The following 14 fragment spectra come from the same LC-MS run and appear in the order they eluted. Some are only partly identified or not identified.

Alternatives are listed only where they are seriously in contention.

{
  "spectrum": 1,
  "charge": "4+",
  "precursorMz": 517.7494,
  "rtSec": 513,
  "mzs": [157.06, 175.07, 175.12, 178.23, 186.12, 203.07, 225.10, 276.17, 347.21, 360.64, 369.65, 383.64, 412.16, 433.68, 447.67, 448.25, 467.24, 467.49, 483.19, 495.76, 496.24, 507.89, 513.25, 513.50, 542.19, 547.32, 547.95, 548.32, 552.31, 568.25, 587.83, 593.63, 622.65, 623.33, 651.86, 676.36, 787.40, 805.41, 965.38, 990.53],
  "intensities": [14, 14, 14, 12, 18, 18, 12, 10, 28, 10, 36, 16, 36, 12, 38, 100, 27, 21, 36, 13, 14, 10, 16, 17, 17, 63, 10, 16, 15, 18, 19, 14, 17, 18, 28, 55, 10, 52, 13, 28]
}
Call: unassigned

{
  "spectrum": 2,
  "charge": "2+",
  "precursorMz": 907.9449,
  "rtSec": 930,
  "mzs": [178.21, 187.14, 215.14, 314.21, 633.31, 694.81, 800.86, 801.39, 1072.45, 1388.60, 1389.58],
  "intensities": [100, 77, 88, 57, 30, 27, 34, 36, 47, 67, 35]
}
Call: TIVISTQHDDEVSNEK
Match probability: 90%
Peak annotations: 187.14: a2 | 215.14: b2 | 314.21: b3 | 1072.45: y9 | 1388.60: y12

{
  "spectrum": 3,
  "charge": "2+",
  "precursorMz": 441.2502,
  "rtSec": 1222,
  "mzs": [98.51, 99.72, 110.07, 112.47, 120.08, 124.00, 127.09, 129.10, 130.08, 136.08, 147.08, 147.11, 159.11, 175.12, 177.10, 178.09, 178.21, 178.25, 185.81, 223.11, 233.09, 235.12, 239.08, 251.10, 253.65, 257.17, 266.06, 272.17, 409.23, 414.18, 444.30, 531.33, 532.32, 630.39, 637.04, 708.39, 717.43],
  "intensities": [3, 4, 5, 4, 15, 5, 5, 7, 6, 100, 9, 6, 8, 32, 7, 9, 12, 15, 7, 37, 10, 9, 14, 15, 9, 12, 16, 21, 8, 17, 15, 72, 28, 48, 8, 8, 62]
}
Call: YSVSAVVR selected as M+1
Match probability: 99%
Peak annotations: 136.08: imm. Y | 175.12: y1 | 223.11: a2 | 233.09: b2-H2O | 251.10: b2 | 257.17: y2-NH3 | 444.30: y4 | 531.33: y5 | 630.39: y6 | 717.43: y7

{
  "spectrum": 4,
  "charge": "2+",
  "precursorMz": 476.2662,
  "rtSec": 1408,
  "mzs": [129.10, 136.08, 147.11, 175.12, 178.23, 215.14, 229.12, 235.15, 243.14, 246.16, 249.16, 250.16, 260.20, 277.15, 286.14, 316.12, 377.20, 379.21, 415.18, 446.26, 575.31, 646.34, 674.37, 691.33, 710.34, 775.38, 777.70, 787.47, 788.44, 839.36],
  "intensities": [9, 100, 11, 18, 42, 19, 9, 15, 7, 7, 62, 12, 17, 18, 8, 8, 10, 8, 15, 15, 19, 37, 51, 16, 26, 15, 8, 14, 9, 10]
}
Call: YILDADIK selected as M+1
Match probability: 98%
Peak annotations: 129.10: y1-H2O | 136.08: imm. Y | 147.11: y1 | 229.12: int LD | 249.16: a2 | 260.20: y2 | 277.15: b2 | 446.26: y4 | 674.37: y6 | 691.33: b6 | 787.47: y7

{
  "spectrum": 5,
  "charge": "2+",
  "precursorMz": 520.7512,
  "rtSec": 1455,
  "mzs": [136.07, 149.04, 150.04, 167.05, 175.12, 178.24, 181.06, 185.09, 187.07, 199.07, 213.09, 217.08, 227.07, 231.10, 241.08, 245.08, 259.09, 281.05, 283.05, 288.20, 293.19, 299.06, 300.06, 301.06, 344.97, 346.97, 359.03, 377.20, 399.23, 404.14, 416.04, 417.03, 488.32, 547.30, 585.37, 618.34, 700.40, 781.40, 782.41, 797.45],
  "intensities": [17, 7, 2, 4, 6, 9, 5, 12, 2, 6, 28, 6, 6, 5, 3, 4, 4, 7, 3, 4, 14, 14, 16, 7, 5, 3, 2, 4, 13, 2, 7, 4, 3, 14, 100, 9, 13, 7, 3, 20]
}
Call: EEYAGLMAR selected as M+1
Match probability: 99%
Peak annotations: 136.07: imm. Y | 175.12: y1 | 231.10: a2 | 241.08: b2-H2O | 259.09: b2 | 377.20: y3 | 404.14: b3-H2O | 547.30: y5 | 618.34: y6 | 781.40: y7

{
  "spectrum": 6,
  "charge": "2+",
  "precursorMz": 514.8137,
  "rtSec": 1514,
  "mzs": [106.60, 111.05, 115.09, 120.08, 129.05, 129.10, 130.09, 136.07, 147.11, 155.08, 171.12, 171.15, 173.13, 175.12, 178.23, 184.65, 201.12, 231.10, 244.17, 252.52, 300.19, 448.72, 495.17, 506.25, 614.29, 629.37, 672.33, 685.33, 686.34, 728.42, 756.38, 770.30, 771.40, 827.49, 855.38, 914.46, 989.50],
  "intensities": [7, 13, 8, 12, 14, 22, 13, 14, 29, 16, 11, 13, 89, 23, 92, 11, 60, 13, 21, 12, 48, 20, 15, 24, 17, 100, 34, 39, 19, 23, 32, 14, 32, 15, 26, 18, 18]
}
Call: SIVVPGSQIK selected as M+1
Match probability: 80%
Peak annotations: 129.10: y1-H2O | 130.09: y1-NH3 | 147.11: y1 | 173.13: a2 | 201.12: b2 | 300.19: b3 | 629.37: y6 | 728.42: y7 | 827.49: y8

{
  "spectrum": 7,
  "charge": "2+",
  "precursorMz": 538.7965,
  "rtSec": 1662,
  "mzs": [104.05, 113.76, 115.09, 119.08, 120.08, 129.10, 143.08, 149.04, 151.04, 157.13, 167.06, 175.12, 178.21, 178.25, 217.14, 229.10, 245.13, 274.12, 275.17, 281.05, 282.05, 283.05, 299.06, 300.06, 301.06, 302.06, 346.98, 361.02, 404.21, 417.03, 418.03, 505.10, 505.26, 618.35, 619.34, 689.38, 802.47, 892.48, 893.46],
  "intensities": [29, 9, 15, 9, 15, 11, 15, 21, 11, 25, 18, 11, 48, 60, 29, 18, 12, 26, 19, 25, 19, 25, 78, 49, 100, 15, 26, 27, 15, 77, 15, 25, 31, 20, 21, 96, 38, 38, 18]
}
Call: AAMLALTEQK selected as M+1
Match probability: 99%
Peak annotations: 104.05: imm. M | 115.09: a2 | 129.10: y1-H2O | 143.08: b2 | 274.12: b3 | 275.17: y2 | 404.21: y3 | 505.26: y4 | 618.35: y5 | 689.38: y6 | 802.47: y7

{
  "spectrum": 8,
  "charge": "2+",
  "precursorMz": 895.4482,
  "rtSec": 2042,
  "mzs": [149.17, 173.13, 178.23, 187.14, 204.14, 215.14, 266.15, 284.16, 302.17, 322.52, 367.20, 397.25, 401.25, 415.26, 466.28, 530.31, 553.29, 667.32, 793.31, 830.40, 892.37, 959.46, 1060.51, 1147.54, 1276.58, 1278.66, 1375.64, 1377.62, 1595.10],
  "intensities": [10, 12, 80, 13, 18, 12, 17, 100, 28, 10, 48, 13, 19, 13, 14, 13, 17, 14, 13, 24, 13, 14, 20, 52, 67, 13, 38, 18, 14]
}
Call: ISTLVESTEYNSVYGK
Match probability: 99%
Peak annotations: 173.13: a2 | 187.14: int TL-CO | 204.14: y2 | 215.14: int TL | 284.16: b3-H2O | 302.17: b3 | 367.20: y3 | 397.25: b4-H2O | 415.26: b4 | 466.28: y4 | 553.29: y5 | 830.40: y7 | 959.46: y8 | 1060.51: y9 | 1147.54: y10 | 1276.58: y11 | 1375.64: y12

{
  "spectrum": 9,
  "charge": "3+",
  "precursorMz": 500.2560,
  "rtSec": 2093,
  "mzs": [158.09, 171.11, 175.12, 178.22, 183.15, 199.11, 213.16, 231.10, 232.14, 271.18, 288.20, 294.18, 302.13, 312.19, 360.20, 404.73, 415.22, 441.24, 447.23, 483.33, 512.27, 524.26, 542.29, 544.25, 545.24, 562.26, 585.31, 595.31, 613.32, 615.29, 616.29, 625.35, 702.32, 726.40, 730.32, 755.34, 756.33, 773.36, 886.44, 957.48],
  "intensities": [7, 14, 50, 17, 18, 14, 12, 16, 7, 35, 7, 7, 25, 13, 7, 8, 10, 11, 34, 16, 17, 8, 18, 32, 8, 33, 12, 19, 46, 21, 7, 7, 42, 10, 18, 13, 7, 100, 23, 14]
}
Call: TPITEAIASAD[-18.0106]SQGR
Match probability: 65%
Not ruled out: TPITEAIAS[-18.0106]ADSQGR, probability 15%
Localization is not certain.
Peak annotations, assuming the first: 158.09: y1-NH3 | 171.11: a2 | 175.12: y1 | 199.11: b2 | 231.10: int TE | 232.14: y2 | 294.18: b3-H2O | 302.13: int TEA | 312.19: b3 | 360.20: y3 | 415.22: int ITEA | 441.24: int PITE | 447.23: y4 | 512.27: int PITEA | 524.26: b5-H2O | 542.29: b5 | 544.25: y5 | 595.31: b6-H2O | 613.32: b6 | 615.29: y6 | 702.32: y7 | 726.40: b7 | 755.34: y8-H2O | 756.33: y8-NH3 | 773.36: y8 | 886.44: y9 | 957.48: y10

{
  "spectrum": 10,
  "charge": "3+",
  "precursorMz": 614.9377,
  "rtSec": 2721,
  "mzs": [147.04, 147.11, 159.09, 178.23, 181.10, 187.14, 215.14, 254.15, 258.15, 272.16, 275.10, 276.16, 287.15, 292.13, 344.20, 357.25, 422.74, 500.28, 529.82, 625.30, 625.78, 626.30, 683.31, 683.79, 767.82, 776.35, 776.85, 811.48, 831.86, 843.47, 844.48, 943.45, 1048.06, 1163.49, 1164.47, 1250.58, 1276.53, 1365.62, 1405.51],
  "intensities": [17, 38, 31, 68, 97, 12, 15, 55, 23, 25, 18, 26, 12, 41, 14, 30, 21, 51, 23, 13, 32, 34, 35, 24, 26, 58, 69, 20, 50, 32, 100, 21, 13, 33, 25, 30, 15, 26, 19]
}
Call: YQWDSGYFQQEIEK and a sodium ion in place of a proton (+21.982 Da), position not fixed by the fragments
Match probability: 40%
Peak annotations: 147.11: y1 | 159.09: imm. W | 258.15: y2-H2O | 275.10: b2-NH3 | 276.16: y2 | 292.13: b2 | 625.78: y10(2+) | 683.31: y11(2+) | 767.82: y12-NH3(2+) | 776.35: y12(2+) | 776.85: y12(2+) isotope | 831.86: y13-NH3(2+) | 943.45: y7 | 1250.58: y10 | 1365.62: y11

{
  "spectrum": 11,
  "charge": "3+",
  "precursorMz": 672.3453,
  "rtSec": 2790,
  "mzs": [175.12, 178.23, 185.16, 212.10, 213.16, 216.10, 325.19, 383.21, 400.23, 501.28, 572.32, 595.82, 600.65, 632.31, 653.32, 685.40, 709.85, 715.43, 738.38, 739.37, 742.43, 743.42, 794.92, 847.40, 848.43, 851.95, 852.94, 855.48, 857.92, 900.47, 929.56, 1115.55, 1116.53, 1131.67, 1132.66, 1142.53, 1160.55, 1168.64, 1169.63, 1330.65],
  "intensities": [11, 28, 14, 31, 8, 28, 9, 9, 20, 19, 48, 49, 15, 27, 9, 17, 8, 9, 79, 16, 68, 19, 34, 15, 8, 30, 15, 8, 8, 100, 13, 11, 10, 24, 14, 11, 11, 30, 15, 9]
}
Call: TNPNIGLDPESLGLATPQR with a sodium ion in place of a proton (+21.982 Da); the site is not settled
Match probability: 90%
Peak annotations: 175.12: y1 | 212.10: int NP | 216.10: b2 | 325.19: int PNI | 383.21: y3-NH3 | 400.23: y3 | 501.28: y4 | 572.32: y5 | 600.65: y17(3+) | 632.31: int PNIGLD[+21.9819] | 653.32: y12(2+) | 685.40: y6 | 738.38: y14(2+) | 742.43: y7 | 794.92: y15(2+) | 847.40: b8 | 851.95: y16(2+) | 900.47: y17(2+) | 1142.53: b11-H2O | 1168.64: y11

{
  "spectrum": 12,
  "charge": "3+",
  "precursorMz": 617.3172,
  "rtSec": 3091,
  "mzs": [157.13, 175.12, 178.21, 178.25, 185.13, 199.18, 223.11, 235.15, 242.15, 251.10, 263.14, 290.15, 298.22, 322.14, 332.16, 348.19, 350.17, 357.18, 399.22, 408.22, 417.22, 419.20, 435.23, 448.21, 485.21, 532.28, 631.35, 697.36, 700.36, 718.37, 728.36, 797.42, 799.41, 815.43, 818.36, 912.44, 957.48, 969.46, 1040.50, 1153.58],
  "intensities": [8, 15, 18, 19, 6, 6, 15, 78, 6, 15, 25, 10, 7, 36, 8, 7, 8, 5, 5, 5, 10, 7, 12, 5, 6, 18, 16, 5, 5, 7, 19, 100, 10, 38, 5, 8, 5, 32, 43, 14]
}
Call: no reliable match

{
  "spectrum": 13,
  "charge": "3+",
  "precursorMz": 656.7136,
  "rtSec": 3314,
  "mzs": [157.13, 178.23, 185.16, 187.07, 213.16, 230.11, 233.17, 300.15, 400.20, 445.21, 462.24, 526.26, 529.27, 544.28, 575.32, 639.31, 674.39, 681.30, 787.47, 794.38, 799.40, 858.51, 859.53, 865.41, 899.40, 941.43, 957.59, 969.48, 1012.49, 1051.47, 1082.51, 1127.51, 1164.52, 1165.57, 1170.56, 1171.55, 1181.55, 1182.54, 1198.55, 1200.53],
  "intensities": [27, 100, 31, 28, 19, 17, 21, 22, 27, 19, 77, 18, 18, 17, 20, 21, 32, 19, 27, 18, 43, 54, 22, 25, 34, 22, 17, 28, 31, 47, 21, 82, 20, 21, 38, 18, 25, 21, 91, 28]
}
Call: IVPTTTGAAQAVALVIPSMK
Match probability: 90%
Peak annotations: 185.16: a2 | 213.16: b2 | 230.11: int TGA | 300.15: int PTT | 445.21: y4-NH3 | 462.24: y4 | 575.32: y5 | 674.39: y6 | 787.47: y7 | 858.51: y8 | 957.59: y9

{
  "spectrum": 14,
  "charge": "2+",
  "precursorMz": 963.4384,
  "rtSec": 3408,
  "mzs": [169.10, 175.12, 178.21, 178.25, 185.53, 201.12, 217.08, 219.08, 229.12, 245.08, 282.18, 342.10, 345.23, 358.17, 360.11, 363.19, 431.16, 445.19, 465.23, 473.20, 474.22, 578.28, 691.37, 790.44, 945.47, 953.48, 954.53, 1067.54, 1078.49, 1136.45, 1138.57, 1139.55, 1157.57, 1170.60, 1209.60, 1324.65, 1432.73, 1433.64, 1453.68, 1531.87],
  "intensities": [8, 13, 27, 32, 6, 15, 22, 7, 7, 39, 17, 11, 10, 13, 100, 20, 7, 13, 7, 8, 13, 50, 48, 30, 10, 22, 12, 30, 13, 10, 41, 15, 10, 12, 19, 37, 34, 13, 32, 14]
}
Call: DEDIEDAANYVLSQSEK
Match probability: 99%
Peak annotations: 201.12: int LS | 217.08: a2 | 229.12: int DI | 245.08: b2 | 342.10: b3-H2O | 360.11: b3 | 363.19: y3 | 473.20: b4 | 474.22: y4-NH3 | 578.28: y5 | 691.37: y6 | 790.44: y7 | 953.48: y8 | 1067.54: y9 | 1136.45: b10 | 1138.57: y10 | 1209.60: y11 | 1324.65: y12 | 1453.68: y13

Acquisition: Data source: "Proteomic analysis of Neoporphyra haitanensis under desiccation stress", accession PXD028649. The specimen is from Pyropia haitanensis. The study asks how the intertidal red alga Neoporphyra haitanensis responds at the protein level to desiccation and rehydration cycling. Thalli were air-dried to set relative water contents and then rehydrated. These runs compare fully hydrated thalli with thalli dried to 5% relative water content, using label-free proteomics. Experimental condition: material: thalli; treatment: hydrated (control). The digesting enzyme was trypsin. MS2 spectra: HCD, acquired on Orbitrap Fusion Lumos.